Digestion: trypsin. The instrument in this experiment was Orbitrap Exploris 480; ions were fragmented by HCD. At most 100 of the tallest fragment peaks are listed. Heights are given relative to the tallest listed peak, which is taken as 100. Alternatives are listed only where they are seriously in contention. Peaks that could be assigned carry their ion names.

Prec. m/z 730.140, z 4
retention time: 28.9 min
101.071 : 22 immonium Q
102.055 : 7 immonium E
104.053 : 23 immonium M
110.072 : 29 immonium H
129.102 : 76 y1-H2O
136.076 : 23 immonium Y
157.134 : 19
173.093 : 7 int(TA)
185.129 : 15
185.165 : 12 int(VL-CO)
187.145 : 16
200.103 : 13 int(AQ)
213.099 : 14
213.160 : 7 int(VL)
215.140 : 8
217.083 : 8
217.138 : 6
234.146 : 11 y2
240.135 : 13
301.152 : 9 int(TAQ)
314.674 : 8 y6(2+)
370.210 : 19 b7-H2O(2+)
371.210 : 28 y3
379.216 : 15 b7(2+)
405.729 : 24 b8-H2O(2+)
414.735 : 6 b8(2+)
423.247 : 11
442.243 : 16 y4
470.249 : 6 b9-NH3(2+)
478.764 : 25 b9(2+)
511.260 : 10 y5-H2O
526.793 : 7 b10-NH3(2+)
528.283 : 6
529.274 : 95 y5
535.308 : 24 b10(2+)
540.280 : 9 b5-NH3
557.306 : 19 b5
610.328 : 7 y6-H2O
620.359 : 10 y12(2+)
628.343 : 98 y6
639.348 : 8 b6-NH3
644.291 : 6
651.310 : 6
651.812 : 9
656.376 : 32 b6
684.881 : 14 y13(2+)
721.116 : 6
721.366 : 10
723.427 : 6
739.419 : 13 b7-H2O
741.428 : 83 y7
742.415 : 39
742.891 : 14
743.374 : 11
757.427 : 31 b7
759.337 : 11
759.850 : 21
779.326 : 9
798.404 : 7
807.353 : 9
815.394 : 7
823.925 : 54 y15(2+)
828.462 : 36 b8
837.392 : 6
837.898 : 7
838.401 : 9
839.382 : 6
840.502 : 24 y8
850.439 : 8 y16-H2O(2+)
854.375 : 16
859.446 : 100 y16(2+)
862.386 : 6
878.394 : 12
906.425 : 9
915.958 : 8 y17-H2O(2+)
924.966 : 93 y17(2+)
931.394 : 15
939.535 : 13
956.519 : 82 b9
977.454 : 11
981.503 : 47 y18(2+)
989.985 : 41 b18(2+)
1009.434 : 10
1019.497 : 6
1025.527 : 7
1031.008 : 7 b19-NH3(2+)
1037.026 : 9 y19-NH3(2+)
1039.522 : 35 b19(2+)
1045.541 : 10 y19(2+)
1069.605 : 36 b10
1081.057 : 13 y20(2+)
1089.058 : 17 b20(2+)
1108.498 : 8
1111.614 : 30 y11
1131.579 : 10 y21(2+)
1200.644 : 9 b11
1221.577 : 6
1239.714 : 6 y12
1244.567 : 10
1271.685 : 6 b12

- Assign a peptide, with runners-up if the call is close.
  KSLNNVTAQLMAYDEKGDVVLVSAHSK
Probability: 0.99
Alternatives: n/a

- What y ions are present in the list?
  y2, y3, y4, y5, y6, y7, y8, y11, y12, y13, y15, y16, y17, y18, y19, y20 and y21.

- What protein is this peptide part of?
  Large ribosomal subunit protein uL18 (rpl18, Q6LXD4, Methanococcus maripaludis), residues 39 to 65.